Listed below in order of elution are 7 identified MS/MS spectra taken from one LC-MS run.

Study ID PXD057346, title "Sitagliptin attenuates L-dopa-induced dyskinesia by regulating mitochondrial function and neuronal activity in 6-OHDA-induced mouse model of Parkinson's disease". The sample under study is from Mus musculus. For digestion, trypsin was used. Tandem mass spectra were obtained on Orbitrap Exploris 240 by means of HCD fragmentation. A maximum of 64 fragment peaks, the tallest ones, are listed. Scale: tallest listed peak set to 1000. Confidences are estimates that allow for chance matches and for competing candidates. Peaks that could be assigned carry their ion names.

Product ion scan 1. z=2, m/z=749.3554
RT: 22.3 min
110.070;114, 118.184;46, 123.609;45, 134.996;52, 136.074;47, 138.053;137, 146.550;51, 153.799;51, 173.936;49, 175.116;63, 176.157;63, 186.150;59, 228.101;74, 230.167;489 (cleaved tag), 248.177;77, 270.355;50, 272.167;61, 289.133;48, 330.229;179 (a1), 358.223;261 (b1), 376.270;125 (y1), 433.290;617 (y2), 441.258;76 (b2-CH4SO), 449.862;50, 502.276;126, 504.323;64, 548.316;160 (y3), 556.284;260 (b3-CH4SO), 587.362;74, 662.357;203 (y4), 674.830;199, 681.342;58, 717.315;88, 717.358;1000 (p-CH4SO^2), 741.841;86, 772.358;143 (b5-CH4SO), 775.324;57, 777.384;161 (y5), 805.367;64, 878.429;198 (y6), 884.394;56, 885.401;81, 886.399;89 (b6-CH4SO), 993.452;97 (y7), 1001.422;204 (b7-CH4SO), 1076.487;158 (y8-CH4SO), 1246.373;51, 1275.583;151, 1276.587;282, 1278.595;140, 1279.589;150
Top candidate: [TMT6plex]-QM[Oxidation]DTN[Deamidated]NDGK[TMT6plex] (95%); or [TMT6plex]-QM[Oxidation]DTNN[Deamidated]DGK[TMT6plex] (5%)

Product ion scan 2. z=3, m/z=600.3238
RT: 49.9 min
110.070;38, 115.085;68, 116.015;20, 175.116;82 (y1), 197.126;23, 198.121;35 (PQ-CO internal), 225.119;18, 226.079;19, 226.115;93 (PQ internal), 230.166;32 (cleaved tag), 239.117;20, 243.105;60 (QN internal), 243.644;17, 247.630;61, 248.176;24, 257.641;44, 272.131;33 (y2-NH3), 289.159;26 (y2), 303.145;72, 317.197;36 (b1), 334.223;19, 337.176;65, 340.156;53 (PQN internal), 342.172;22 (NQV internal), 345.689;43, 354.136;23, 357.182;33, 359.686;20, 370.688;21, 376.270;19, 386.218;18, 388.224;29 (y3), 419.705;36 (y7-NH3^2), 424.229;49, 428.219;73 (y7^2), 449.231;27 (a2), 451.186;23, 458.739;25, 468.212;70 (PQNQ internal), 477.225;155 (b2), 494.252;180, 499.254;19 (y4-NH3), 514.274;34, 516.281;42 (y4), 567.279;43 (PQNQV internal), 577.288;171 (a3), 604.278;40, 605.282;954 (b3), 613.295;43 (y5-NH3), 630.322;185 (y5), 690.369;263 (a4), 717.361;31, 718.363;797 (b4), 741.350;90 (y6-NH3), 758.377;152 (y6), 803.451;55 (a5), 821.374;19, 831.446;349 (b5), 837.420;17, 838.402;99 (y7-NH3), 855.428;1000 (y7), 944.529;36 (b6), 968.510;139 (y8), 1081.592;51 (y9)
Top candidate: [TMT6plex]-SC[Carbamidomethyl]QIIIPQNQVNR (99%)

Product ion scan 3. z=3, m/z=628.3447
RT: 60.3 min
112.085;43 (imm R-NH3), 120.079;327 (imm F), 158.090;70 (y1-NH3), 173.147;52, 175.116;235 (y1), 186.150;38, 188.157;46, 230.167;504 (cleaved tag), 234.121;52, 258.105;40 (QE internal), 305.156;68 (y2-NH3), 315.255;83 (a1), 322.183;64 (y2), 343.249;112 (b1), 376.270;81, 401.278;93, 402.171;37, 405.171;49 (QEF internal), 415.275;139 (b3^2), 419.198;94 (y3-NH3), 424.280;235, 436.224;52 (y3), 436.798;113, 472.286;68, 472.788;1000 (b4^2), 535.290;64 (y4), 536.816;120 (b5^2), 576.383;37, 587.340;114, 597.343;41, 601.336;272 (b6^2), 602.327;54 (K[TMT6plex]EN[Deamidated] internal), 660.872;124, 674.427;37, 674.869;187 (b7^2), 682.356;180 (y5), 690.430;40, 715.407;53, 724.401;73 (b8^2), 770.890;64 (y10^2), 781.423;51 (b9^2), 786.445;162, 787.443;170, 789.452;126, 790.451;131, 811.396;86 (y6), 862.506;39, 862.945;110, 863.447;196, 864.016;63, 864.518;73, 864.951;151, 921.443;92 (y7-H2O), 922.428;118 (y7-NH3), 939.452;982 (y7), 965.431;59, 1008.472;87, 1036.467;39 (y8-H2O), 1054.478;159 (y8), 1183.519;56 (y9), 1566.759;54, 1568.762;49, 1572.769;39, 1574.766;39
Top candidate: [TMT6plex]-LK[TMT6plex]EN[Deamidated]QEFVNFR (99%)

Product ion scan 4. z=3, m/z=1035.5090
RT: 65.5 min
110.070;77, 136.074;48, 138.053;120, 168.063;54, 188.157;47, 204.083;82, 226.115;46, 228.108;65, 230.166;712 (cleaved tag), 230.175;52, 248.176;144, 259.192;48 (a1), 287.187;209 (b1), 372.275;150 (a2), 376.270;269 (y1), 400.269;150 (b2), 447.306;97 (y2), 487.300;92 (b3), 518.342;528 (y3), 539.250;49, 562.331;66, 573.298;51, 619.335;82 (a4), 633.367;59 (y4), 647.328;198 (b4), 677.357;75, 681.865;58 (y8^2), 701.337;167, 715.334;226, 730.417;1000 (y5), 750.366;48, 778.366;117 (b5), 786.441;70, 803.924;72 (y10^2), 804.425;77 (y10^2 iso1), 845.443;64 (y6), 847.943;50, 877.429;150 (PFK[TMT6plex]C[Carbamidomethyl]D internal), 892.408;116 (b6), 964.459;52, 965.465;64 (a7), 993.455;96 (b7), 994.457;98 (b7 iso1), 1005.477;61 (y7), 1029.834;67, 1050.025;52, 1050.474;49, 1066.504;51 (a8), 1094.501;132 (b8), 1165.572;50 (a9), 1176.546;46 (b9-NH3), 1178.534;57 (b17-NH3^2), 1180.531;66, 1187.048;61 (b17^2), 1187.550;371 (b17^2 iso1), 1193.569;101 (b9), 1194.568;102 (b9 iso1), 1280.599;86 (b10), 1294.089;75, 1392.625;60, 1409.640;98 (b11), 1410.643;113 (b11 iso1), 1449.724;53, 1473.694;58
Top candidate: [TMT6plex]-GISC[Carbamidomethyl]MNTTVSESPFK[TMT6plex]C[Carbamidomethyl]DPDAAK[TMT6plex] as its M+2 isotope (99%)

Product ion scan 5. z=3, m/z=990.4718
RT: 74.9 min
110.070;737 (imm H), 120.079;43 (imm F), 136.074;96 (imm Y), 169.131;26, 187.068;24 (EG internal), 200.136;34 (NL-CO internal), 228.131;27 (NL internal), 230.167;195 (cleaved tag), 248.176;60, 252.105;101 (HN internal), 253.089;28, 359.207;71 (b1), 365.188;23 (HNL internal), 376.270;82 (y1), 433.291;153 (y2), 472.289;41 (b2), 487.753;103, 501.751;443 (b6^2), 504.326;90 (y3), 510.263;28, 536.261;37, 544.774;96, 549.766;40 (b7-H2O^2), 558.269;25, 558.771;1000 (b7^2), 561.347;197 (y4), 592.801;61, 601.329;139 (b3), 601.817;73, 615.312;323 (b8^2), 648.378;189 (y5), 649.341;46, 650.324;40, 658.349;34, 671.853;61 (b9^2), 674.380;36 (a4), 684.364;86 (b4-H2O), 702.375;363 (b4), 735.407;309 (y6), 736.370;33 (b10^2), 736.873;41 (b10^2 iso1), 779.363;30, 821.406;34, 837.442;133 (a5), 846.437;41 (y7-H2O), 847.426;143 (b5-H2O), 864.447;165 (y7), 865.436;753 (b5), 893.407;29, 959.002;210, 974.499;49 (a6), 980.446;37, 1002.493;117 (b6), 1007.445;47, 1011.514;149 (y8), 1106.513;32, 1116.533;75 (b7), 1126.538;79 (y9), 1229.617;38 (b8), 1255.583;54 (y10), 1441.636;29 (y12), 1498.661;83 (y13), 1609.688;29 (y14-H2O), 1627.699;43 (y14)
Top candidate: [TMT6plex]-EIETYHNLLEGGQ[Deamidated]EDFESSGAGK[TMT6plex] (95%)

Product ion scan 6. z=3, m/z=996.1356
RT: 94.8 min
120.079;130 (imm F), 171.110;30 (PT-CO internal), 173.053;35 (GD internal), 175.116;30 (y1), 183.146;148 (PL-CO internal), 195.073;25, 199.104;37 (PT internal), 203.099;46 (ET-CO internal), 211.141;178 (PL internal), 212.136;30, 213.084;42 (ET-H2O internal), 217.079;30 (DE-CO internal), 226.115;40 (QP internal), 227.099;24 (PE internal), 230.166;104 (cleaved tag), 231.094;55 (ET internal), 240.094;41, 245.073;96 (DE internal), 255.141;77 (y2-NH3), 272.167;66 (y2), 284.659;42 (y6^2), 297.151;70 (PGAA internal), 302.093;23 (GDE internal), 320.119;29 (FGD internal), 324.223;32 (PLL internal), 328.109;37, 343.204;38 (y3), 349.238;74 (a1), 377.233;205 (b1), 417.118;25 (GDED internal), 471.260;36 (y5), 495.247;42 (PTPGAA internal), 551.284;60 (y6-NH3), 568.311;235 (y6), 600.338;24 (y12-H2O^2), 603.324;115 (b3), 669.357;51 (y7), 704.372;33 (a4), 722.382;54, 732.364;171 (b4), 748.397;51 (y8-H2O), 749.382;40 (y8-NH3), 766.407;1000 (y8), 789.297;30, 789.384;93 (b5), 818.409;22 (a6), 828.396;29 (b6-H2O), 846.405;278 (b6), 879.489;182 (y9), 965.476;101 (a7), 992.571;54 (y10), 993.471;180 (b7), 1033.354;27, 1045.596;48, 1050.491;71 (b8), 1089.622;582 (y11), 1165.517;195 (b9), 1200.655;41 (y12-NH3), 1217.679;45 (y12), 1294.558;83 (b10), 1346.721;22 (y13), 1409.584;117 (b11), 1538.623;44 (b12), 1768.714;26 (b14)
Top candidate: [TMT6plex]-FPEEGGFGDEDETEQPLLPTPGAAPR as its M+1 isotope (99%)

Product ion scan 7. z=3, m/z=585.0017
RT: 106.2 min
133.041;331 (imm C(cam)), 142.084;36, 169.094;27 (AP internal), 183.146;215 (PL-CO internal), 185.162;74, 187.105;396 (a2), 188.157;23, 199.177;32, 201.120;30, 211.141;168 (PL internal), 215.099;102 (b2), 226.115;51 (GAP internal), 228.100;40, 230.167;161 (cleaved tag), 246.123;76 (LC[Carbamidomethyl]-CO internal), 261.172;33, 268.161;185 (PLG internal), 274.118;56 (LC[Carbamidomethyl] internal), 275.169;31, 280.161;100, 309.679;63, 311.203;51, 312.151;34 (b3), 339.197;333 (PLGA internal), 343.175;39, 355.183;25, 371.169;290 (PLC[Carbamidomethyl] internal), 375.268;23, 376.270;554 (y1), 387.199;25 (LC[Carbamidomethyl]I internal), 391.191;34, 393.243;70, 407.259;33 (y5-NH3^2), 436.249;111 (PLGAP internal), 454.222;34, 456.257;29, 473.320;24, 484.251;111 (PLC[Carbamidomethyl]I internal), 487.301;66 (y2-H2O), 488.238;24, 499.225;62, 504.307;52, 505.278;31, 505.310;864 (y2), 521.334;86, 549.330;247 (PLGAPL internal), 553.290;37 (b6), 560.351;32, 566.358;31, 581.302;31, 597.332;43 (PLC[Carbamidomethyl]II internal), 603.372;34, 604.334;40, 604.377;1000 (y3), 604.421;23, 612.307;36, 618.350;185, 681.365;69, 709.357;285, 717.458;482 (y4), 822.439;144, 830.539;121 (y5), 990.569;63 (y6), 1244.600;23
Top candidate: DVPLGAPLC[Carbamidomethyl]IIVEK[TMT6plex] (99%)